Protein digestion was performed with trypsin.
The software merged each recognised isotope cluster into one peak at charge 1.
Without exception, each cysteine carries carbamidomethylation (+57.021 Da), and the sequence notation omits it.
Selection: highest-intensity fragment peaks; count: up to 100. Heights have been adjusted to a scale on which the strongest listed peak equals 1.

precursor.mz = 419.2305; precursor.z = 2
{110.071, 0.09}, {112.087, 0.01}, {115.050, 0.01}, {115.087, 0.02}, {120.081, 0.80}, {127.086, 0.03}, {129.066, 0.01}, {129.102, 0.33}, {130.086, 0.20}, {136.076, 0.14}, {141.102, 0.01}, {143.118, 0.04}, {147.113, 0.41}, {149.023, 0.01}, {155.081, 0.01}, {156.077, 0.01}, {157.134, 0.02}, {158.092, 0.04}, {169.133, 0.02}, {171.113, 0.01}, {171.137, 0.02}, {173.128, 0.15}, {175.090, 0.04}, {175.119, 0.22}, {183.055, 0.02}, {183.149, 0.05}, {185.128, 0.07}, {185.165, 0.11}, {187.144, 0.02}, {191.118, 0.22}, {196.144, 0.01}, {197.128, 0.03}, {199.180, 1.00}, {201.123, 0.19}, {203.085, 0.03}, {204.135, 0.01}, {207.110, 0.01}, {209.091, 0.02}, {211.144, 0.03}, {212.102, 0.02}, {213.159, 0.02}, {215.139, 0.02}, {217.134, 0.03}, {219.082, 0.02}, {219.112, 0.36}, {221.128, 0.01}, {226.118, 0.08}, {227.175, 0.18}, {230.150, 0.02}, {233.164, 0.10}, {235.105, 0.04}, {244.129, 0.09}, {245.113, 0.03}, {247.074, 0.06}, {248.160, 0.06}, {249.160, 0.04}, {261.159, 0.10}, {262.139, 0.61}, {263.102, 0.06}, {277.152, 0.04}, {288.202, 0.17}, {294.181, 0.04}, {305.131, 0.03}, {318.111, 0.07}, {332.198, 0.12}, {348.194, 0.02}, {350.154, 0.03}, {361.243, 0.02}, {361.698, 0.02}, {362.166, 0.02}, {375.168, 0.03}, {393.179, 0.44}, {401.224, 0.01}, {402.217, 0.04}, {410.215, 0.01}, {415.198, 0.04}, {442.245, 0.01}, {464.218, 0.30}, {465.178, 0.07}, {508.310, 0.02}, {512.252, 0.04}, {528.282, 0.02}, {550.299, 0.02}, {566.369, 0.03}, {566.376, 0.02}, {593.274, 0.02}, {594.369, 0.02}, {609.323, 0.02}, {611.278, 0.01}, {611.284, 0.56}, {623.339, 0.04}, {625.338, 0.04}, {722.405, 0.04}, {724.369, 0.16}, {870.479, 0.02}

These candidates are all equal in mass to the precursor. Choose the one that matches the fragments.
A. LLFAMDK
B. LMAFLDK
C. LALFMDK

A
Looking at matched b and y ions, we get 7 for A, 3 for B and 5 for C.

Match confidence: 99%
Identified fragments: 199.180 (a2); 120.081 (immonium F); 262.139 (y2); 611.284 (y5); 393.179 (y3); 147.113 (y1); 219.112 (internal-FA); 129.102 (y1-18); 464.218 (y4); 191.118 (internal-FA-28); 130.086 (y1-17); 227.175 (b2); 724.369 (y6); 332.198 (internal-LFA); 233.164 (internal-LF-28); 261.159 (internal-LF); 244.129 (y2-18); 465.178 (internal-FAMD); 318.111 (internal-AMD); 247.074 (internal-MD); 175.090 (internal-AM-28); 245.113 (y2-17); 203.085 (internal-AM); 350.154 (internal-FAM); 375.168 (y3-18); 593.274 (y5-18)